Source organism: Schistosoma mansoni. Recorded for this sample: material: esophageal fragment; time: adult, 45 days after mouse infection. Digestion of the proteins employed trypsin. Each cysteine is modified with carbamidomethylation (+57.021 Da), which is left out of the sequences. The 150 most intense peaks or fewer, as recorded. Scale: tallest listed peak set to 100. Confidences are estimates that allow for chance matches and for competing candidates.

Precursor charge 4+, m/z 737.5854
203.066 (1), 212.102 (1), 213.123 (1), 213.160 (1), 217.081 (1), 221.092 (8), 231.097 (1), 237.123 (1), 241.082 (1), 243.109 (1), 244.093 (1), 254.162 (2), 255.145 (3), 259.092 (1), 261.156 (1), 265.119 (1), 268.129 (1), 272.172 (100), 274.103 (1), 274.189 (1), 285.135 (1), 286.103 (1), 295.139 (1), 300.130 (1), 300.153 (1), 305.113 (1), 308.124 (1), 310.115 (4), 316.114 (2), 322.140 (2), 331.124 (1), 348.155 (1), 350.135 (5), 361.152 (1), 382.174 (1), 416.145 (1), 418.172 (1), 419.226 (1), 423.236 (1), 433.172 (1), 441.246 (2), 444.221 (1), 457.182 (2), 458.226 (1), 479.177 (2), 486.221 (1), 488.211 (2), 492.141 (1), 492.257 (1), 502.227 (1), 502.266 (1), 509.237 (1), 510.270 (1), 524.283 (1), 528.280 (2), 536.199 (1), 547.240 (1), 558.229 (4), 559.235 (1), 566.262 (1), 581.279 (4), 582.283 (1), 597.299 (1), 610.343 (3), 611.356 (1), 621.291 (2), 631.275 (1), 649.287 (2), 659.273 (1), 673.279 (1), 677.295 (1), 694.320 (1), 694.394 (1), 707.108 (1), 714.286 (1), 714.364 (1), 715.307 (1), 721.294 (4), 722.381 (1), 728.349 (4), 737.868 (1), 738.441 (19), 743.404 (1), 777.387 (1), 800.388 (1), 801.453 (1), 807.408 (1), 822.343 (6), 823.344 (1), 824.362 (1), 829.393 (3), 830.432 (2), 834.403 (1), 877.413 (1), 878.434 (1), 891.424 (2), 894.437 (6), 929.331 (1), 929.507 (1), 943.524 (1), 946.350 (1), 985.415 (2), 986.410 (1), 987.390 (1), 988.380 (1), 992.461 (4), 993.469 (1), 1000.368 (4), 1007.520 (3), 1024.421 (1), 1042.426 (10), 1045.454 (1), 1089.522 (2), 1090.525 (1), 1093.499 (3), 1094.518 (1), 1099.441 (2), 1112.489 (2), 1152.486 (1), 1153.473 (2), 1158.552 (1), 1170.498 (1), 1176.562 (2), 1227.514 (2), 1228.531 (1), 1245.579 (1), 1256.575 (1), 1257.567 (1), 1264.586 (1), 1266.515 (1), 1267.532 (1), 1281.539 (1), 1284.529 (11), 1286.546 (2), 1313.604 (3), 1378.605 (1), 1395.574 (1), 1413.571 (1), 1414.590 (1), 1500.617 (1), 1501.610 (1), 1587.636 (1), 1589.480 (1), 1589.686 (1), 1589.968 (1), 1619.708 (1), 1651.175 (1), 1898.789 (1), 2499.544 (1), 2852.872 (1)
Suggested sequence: YGEEGLKGGPTSSEGGQGYTYTFHGDPR
Confidence: 99%
Elemental formula: C128H183N35O46; Precursor mass error: +2.3 ppm; Share of listed intensity explained: 55%; Backbone bonds with an ion: 17 of 27; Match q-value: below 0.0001; Precursor neutral mass: 2946.312 Da
Labelled peaks: internal GGP 212.102 | internal SE 217.081 | b2 221.092 | internal EE-CO 231.097 | internal YT-CO 237.123 | internal EE-H2O 241.082 | internal GGQ 243.109 | internal EGG 244.093 | y2-H2O 254.162 | y2-NH3 255.145 | internal EE 259.092 | internal YT 265.119 | y2 272.172 | internal SEG 274.103 | internal FH 285.135 | internal GGQG 300.130 | internal EGL 300.153 | internal HGD 310.115 | internal GEE 316.114 | a3 322.140 | internal SEGG 331.124 | b3 350.135 | y4 444.221 | internal FHGD 457.182 | b4 479.177 | b5 536.199 | internal PTSSEG 559.235 | y5 581.279 | y5 M+1 582.283 | a6 621.291 | b6-H2O 631.275 | b6 649.287 | y6 728.349 | y7 829.393 | b8 834.403 | b9 891.424 | y8 992.461 | y8 M+1 993.469 | b11 1089.522 | b11 M+1 1090.525 | y9 1093.499 | b12-H2O 1158.552 | b12 1176.562 | b13-H2O 1245.579 | y10 1256.575